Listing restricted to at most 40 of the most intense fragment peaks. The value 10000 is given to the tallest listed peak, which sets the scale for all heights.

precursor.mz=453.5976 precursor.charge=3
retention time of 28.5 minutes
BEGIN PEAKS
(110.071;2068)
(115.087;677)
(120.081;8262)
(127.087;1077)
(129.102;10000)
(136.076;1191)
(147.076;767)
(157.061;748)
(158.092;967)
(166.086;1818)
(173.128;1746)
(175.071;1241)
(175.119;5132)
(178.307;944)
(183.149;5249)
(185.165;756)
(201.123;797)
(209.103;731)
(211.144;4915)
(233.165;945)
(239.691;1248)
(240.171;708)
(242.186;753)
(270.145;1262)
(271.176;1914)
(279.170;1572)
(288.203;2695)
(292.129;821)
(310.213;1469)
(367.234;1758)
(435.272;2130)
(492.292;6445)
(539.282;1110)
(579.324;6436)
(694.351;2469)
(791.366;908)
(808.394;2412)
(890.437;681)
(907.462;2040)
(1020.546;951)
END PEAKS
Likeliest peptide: LKPLVNDSGFIR (prob. 98%)
Modifications: none | Molecular formula: C62H103N17O17 | Mass error: -0.6 ppm | Matched intensity: 64% | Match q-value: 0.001 | From protein: Alpha-1,4 glucan phosphorylase (O3P69_009645, A0AAW0SUC6) | Protein's organism: Scylla paramamosain | Residues the ladder does not order: L1-K2
Fragment matches:
- immonium F, 120.081
- y1-NH3, 158.092
- y1, 175.119
- internal PL-CO, 183.149
- internal PL, 211.144
- b2, 242.186
- y2-NH3, 271.176
- y2, 288.203
- internal SGF, 292.129
- internal PLV, 310.213
- y3, 435.272
- y4, 492.292
- internal PLVND, 539.282
- y5, 579.324
- y6, 694.351
- y7-NH3, 791.366
- y7, 808.394
- y8-NH3, 890.437
- y8, 907.462
- y9, 1020.546

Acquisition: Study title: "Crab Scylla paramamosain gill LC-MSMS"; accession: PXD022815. The sample originates from Scylla paramamosain. Label-free proteomics of mud crab gills to study responses to low (5 ppt) and high (33 ppt) salinity compared with 25 ppt control, after 6 hours and 10 days of exposure. Three individuals per group were sampled. Digestion was done with trypsin. The instrument was Orbitrap Fusion Lumos, and the fragmentation method was HCD.